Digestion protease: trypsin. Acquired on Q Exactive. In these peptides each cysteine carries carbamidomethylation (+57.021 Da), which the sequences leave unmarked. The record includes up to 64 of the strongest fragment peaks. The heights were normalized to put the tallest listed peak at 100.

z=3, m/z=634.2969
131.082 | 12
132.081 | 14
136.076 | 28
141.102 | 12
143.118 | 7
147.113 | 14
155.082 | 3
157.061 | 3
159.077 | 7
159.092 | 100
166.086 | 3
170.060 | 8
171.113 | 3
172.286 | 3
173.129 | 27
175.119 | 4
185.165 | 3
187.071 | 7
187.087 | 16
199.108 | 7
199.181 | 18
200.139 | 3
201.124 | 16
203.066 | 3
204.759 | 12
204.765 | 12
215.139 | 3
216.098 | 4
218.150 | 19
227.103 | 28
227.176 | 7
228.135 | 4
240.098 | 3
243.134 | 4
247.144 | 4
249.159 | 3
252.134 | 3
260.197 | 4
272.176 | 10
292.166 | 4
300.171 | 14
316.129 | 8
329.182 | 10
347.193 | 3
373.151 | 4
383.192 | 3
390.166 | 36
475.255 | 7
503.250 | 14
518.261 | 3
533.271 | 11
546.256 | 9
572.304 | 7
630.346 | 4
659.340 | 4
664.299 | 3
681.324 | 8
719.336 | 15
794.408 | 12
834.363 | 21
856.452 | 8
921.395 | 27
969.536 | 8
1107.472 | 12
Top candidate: YKPEYIWSDGEWEAK
Confidence: 99%
Runners-up: -
Mods: none | Chemical formula: C90H121N19O27 | Calculated mass: 1899.8679 Da | Bond coverage: 11 of 14 | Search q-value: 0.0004 | Measured neutral mass: 1899.869 Da | Residues whose order the peaks leave open: Y1-K2, P3-E4, G10-E11
Matched peaks:
ion	m/z
imm(Y)	136.076
y1	147.113
int(GE-CO)	159.077
imm(W)	159.092
int(GE)	187.071
int(PE-CO)	199.108
y2-H2O	200.139
y2-NH3	201.124
int(SD)	203.066
y2	218.150
int(PE)	227.103
int(IW-CO)	272.176
b2	292.166
int(IW)	300.171
int(EW)	316.129
y3-H2O	329.182
y3	347.193
int(GEW)	373.151
int(PEY)	390.166
int(PEYI)	503.250
b4	518.261
y4	533.271
b5-NH3	664.299
b5	681.324
y6	719.336
b6	794.408
y7	834.363
y8	921.395
y9	1107.472